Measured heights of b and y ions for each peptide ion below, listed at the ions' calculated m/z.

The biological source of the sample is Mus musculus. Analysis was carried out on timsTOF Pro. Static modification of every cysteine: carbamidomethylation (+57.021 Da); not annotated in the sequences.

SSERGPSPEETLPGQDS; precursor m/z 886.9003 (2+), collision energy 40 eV
(349.135,161)(y3) (460.215,111)(b4) (503.210,1000)(y5) (616.294,235)(y6) (701.321,254)(b7) (717.341,71)(y7)
(846.384,177)(y8) (927.417,59)(b9) (975.427,229)(y9) (1056.459,28)(b10) (1072.479,146)(y10)

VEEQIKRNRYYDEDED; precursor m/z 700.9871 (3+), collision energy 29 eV
(486.219,358)(b4) (740.389,425)(b11²⁺) (797.902,550)(b12²⁺) (862.424,75)(b13²⁺) (919.937,1000)(b14²⁺) (936.922,400)(y14²⁺)
(984.458,400)(b15²⁺) (1001.443,225)(y15²⁺)

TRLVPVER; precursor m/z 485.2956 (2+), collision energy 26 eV
(304.162,404)(y2) (371.240,511)(b3) (403.230,482)(y3) (470.309,397)(b4) (500.283,1000)(y4) (599.351,319)(y5)
(666.430,447)(b6) (712.435,560)(y6) (795.472,518)(b7)

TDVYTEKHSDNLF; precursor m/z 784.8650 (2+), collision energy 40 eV
(316.150,678)(b3) (479.214,627)(b4) (580.261,1000)(b5) (709.304,796)(b6) (732.331,932)(y6) (860.426,305)(y7)
(974.458,831)(b8) (989.469,203)(y8)

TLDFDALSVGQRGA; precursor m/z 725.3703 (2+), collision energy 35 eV
(330.166,696)(b3) (488.258,1000)(y5) (587.326,291)(y6) (592.261,468)(b5) (663.298,557)(b6) (674.358,595)(y7)
(776.383,570)(b7) (787.442,443)(y8) (858.479,481)(y9) (863.415,253)(b8) (973.506,646)(y10)

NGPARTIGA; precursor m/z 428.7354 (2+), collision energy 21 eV
(361.208,387)(y4) (496.263,447)(b5) (517.309,476)(y5) (588.346,512)(y6) (597.310,637)(b6) (685.399,1000)(y7)
(710.394,744)(b7) (742.421,196)(y8) (767.416,327)(b8)

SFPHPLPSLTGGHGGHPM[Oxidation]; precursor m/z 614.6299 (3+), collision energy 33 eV
(433.682,540)(y9²⁺) (469.219,494)(b4) (514.208,596)(y5) (566.272,584)(b5) (582.267,618)(y12²⁺) (638.809,798)(y13²⁺)
(651.267,315)(y6) (679.356,112)(b6) (687.335,921)(y14²⁺) (708.288,270)(y7) (721.862,742)(b15²⁺) (755.865,787)(y15²⁺)
(765.310,629)(y8) (776.409,540)(b7) (790.392,753)(b16²⁺) (804.391,1000)(y16²⁺) (863.441,101)(b8) (866.357,281)(y9)
(976.525,337)(b9) (979.441,461)(y10) (1066.474,618)(y11)

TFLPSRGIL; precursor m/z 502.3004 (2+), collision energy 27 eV
(362.207,250)(b3) (458.309,102)(y4) (545.341,211)(y5) (642.393,1000)(y6) (702.393,107)(b6) (755.477,552)(y7)
(872.499,96)(b8) (902.546,133)(y8)